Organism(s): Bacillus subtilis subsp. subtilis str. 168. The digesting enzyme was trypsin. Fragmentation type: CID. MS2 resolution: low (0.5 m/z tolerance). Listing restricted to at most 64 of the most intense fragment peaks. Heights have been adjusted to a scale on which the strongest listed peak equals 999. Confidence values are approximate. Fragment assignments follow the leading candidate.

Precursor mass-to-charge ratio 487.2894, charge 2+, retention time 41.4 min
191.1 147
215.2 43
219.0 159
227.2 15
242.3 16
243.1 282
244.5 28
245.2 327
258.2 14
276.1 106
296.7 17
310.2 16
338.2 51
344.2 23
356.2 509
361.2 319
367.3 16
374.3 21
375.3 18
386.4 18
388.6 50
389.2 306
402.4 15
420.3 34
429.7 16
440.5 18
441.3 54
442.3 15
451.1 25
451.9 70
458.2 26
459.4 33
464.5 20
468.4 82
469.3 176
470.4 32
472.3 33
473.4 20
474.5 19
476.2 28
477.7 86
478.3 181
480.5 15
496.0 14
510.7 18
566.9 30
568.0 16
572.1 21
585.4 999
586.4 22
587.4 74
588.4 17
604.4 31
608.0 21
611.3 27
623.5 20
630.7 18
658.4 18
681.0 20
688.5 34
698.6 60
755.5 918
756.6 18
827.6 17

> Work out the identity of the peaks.
a2+ 191.1
b2+ 219.0
y4++ 245.2
y2+ or b3+ 276.1
b4+ 389.2
y8++ 451.9
b5-H2O+ 468.4
prec-H2O++ 478.3
y5+ 585.4
y5+ 13C 586.4
y7+ 755.5
y7+ 13C 756.6

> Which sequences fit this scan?
AFGIPLVEK (confidence 99%)

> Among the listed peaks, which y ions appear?
y4, y5, y7 and y8.